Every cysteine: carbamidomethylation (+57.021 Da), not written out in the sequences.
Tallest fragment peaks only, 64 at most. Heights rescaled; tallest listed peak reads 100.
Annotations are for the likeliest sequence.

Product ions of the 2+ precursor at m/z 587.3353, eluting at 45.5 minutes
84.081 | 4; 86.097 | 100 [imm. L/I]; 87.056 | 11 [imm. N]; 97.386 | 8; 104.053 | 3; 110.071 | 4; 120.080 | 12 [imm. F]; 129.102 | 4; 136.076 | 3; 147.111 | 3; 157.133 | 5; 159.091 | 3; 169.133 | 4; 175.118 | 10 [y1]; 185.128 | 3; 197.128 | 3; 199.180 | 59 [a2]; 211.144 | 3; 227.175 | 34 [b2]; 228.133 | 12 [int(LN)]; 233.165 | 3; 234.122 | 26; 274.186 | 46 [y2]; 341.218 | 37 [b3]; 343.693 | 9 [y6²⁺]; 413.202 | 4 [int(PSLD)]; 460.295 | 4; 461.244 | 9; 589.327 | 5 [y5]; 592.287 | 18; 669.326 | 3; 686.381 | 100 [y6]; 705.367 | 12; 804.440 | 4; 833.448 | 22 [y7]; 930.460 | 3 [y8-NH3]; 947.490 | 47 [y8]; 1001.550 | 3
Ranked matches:
1) LLNFPSLDVR (99%)
Chemical formula: C54H88N14O15 | Monoisotopic mass: 1172.6554 Da | Intensity explained: 79% | Bond coverage: 6 of 9

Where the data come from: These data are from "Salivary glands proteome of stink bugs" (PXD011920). The sample: material: salivary glands (mature females); extract: soluble protein, trypsin digest. The peptides result from digestion with trypsin. MS instrument: Q Exactive Plus.